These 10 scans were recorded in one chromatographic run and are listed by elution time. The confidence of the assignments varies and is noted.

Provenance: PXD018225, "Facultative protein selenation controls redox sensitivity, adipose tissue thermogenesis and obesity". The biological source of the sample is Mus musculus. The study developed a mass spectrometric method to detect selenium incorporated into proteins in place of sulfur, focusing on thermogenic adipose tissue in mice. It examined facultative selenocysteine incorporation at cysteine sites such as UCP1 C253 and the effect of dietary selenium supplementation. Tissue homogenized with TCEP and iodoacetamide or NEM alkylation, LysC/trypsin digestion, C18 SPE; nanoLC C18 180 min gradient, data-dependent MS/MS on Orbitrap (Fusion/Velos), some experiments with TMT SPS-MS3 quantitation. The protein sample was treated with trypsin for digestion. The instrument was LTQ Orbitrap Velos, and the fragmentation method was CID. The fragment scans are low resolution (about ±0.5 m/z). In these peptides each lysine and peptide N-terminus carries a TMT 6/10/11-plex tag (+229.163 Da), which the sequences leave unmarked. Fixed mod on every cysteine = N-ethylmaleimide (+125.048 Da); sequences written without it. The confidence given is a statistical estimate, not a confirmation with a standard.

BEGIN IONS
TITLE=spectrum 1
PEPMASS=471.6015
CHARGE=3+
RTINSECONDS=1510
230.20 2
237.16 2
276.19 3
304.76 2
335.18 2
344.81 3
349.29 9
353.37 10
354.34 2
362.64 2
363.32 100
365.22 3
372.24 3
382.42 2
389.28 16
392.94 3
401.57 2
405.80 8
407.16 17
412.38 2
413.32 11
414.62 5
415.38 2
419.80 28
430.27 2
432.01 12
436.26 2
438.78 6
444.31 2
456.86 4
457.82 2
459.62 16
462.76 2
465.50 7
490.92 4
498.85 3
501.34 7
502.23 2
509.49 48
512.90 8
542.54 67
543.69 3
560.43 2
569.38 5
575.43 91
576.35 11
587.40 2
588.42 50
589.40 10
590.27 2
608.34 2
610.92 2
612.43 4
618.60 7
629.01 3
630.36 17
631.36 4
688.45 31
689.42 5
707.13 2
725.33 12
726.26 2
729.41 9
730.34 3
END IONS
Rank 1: TGAEHLWLTR [0.99]
Assigned peaks: 276.19 y2, 389.28 y3, 575.43 y4, 688.45 y5, 344.81 y5(2+), 413.32 y6(2+), 588.42 b4, 725.33 b5, 363.32 b5(2+), 419.80 b6(2+), 512.90 b7(2+), 569.38 b8(2+), 372.24 y3-NH3, 576.35 y4+i, 589.40 b4+i, 689.42 y5+i, 726.26 b5+i

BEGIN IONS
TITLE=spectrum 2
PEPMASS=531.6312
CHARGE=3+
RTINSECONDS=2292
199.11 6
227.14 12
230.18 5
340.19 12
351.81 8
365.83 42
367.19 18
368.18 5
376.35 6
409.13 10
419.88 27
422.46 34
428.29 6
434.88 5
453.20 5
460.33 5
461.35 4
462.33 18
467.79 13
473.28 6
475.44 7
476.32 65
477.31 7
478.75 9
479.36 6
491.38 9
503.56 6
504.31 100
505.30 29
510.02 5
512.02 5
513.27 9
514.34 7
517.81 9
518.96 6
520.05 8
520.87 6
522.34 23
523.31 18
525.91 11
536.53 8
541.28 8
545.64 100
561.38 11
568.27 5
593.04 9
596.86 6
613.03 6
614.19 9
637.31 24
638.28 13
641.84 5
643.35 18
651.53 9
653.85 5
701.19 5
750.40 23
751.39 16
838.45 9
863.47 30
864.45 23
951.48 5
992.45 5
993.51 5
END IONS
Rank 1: HHPELLDLFSR [0.99]
Assigned peaks: 409.13 y3, 522.34 y4, 637.31 y5, 750.40 y6, 863.47 y7, 992.45 y8, 545.64 y9(2+), 614.19 y10(2+), 367.19 b1, 504.31 b2, 365.83 b4(2+), 422.46 b5(2+), 478.75 b6(2+), 593.04 b8(2+), 476.32 a2, 525.91 precursor-H2O(3+), 368.18 b1+i, 638.28 y5+i

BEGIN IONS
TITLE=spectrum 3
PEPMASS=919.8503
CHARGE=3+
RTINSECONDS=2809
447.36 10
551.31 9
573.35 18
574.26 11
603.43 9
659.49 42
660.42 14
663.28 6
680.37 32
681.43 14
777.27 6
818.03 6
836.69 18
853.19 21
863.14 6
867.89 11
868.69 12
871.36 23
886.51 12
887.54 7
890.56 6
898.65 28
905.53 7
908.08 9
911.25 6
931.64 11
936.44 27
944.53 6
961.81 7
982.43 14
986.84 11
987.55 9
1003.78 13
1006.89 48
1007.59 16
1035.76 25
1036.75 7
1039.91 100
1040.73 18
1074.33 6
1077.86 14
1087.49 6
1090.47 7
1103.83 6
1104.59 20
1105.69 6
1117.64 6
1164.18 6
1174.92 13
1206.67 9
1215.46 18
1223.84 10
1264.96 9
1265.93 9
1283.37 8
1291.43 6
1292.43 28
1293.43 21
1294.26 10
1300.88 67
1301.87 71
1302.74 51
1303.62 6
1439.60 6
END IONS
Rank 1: VKEESSSISSLKDEFTQR [0.99]
Assigned peaks: 551.31 y4, 680.37 y5, 1439.60 y10, 1215.46 y17(2+), 944.53 b4, 603.43 b7(2+), 982.43 b12(2+), 1039.91 b13(2+), 1104.59 b14(2+), 1292.43 b17(2+), 663.28 y5-NH3, 898.65 y14-H2O(2+), 1300.88 b8-H2O, 1301.87 b8-NH3, 1283.37 b17-H2O(2+), 681.43 y5+i, 1302.74 b8-NH3+i

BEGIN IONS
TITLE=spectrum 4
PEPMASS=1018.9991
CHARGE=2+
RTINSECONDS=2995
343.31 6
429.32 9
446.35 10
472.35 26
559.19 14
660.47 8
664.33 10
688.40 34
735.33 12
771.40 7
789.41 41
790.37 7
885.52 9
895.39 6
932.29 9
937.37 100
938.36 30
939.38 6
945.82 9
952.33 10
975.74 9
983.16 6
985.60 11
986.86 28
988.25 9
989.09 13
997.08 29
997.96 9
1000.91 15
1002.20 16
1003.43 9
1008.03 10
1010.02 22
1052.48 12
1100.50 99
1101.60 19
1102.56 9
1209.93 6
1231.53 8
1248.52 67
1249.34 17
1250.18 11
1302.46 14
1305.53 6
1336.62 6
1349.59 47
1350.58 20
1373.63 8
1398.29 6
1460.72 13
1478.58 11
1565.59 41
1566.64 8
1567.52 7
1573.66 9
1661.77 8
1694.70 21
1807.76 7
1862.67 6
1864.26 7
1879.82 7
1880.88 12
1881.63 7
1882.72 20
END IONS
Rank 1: IESETPVDMAASMPSSR [0.99]
Assigned peaks: 446.35 y4, 664.33 y6, 735.33 y7, 937.37 y9, 1052.48 y10, 1248.52 y12, 1349.59 y13, 1478.58 y14, 1565.59 y15, 1694.70 y16, 343.31 b1, 472.35 b2, 688.40 b4, 789.41 b5, 985.60 b7, 1100.50 b8, 1373.63 b11, 1460.72 b12, 771.40 b5-H2O, 1573.66 b13-H2O, 660.47 a4, 559.19 y5-H2O or b3, 1010.02 precursor-H2O(2+), 790.37 b5+i, 938.36 y9+i, 1101.60 b8+i, 1249.34 y12+i, 1350.58 y13+i, 1566.64 y15+i

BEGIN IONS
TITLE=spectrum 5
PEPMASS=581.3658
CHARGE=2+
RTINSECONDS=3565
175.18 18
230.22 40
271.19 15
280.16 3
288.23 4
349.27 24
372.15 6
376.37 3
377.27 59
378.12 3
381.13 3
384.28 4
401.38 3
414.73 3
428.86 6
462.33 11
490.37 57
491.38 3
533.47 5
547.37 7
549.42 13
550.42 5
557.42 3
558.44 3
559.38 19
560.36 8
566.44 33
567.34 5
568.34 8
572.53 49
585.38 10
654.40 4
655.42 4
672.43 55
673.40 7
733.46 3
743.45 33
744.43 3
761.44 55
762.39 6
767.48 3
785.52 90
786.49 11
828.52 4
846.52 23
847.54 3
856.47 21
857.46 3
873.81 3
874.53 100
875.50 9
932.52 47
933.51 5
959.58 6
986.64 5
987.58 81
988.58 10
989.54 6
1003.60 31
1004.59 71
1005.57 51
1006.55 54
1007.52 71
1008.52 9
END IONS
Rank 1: FLSPSILR [0.99]
Assigned peaks: 175.18 y1, 288.23 y2, 401.38 y3, 585.38 y5, 672.43 y6, 785.52 y7, 377.27 b1, 490.37 b2, 761.44 b5, 874.53 b6, 987.58 b7, 271.19 y2-NH3, 568.34 y5-NH3, 654.40 y6-H2O, 767.48 y7-H2O, 559.38 b3-H2O, 743.45 b5-H2O, 856.47 b6-H2O, 349.27 a1, 462.33 a2, 549.42 a3, 733.46 a5, 846.52 a6, 572.53 precursor-H2O(2+), 378.12 b1+i, 491.38 b2+i, 673.40 y6+i, 744.43 b5-H2O+i, 762.39 b5+i, 786.49 y7+i, 857.46 b6-H2O+i, 875.50 b6+i, 988.58 b7+i

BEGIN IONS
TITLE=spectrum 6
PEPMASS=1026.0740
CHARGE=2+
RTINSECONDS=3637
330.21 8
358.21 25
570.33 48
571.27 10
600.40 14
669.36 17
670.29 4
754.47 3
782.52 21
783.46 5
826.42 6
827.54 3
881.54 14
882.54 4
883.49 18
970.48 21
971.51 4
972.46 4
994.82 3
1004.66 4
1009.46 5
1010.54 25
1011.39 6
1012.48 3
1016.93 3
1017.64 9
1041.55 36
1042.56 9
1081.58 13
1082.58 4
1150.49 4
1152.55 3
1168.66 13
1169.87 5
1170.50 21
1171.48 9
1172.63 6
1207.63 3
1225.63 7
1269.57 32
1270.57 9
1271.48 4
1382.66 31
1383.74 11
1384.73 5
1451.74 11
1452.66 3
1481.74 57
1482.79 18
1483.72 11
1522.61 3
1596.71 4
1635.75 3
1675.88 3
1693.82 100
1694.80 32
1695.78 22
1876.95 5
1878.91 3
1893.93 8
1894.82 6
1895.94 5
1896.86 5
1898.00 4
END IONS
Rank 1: QPDVIVEASGPEAIQIR [0.99]
Assigned peaks: 600.40 y5, 826.42 y7, 883.49 y8, 970.48 y9, 1041.55 y10, 1170.50 y11, 1269.57 y12, 1382.66 y13, 1481.74 y14, 1596.71 y15, 1693.82 y16, 358.21 b1, 570.33 b3, 669.36 b4, 782.52 b5, 881.54 b6, 1010.54 b7, 1081.58 b8, 1168.66 b9, 1225.63 b10, 1451.74 b12, 1635.75 b14, 1876.95 b16, 1152.55 y11-H2O, 1675.88 y16-H2O, 1150.49 b9-H2O, 1207.63 b10-H2O, 330.21 a1, 754.47 a5, 571.27 b3+i, 670.29 b4+i, 783.46 b5+i, 827.54 y7+i, 882.54 b6+i, 971.51 y9+i, 1011.39 b7+i, 1042.56 y10+i, 1082.58 b8+i, 1171.48 y11+i, 1270.57 y12+i, 1383.74 y13+i, 1452.66 b12+i, 1482.79 y14+i, 1694.80 y16+i

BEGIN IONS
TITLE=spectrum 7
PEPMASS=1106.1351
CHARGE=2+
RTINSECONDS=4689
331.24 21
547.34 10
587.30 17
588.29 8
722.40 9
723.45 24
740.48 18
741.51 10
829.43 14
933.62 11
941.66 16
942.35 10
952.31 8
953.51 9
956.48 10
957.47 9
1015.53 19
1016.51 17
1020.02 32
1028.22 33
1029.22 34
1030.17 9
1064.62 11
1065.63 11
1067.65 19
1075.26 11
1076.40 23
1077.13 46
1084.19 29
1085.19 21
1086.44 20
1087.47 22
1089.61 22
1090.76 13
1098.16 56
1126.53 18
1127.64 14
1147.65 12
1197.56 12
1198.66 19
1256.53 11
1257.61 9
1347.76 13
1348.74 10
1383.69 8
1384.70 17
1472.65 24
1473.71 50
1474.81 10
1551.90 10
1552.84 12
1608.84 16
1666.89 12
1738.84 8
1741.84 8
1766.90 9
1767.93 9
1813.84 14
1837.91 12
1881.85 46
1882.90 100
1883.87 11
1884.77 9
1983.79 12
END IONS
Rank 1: GIFNGFSITLKEDGVR [0.90]
Assigned peaks: 331.24 y3, 547.34 b3, 952.31 b7, 1065.63 b8

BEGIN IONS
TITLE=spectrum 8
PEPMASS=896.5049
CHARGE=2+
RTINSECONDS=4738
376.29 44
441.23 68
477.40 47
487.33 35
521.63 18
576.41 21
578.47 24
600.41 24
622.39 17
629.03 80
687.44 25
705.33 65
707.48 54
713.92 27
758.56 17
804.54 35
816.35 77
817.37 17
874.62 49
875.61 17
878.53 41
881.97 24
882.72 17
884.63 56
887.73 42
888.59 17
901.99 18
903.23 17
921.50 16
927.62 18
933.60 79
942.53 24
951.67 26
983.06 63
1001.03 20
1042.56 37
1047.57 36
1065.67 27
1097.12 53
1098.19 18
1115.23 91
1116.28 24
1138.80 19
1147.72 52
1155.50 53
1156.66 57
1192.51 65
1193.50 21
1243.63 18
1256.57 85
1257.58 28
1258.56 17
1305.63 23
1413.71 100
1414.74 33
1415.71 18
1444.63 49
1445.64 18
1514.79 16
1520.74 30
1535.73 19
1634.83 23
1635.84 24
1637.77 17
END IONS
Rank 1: GSLIGTYWNTVVPR [0.80]; or none of these [0.20]
Assigned peaks: 1192.51 y10, 487.33 b3, 600.41 b4, 758.56 b6, 921.50 b7, 1520.74 b12, 1305.63 y11 or b10-NH3, 887.73 precursor-H2O(2+), 1193.50 y10+i

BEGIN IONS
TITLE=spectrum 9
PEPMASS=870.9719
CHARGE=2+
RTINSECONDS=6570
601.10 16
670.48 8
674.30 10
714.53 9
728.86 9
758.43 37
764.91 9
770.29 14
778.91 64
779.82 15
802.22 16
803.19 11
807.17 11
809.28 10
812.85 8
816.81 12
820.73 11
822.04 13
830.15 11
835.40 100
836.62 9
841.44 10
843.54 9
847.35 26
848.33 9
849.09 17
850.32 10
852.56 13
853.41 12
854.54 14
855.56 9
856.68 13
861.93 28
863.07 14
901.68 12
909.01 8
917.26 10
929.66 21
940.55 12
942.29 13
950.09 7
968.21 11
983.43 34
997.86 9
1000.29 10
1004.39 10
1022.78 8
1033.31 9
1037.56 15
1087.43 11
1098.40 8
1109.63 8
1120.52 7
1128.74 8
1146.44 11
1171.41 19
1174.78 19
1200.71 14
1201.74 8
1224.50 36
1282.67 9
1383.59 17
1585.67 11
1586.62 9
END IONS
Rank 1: QTALDIAAFWGYR [0.90]
Assigned peaks: 983.43 y8, 1098.40 y9, 1282.67 y11, 1383.59 y12, 758.43 b5, 942.29 b7, 861.93 precursor-H2O(2+)

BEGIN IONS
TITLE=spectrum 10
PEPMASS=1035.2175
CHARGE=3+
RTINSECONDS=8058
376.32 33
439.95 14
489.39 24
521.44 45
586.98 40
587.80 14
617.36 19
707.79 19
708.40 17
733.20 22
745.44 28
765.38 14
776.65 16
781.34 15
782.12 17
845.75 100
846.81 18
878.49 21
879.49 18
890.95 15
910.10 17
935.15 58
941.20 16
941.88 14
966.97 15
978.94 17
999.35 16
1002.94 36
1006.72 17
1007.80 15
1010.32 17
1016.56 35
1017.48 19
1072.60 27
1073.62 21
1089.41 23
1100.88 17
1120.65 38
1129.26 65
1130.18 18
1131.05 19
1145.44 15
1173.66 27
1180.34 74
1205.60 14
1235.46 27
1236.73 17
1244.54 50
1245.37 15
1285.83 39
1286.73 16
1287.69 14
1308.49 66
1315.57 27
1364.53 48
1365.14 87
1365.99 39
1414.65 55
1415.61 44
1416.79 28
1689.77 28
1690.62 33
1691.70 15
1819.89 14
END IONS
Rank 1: HGLEVIYMIEPIDEYCVQQLK [0.99]
Assigned peaks: 376.32 y1, 489.39 y2, 617.36 y3, 745.44 y4, 1072.60 y6, 1689.77 y11, 845.75 y11(2+), 910.10 y12(2+), 966.97 y13(2+), 765.38 b5, 878.49 b6, 439.95 b6(2+), 521.44 b7(2+), 586.98 b8(2+), 1285.83 b9, 1414.65 b10, 707.79 b10(2+), 935.15 b14(2+), 1016.56 b15(2+), 1180.34 b17(2+), 1244.54 b18(2+), 1308.49 b19(2+), 1365.14 b20(2+), 1235.46 y7 or b18-H2O(2+), 1073.62 y6+i, 1286.73 b9+i, 1415.61 b10+i, 1690.62 y11+i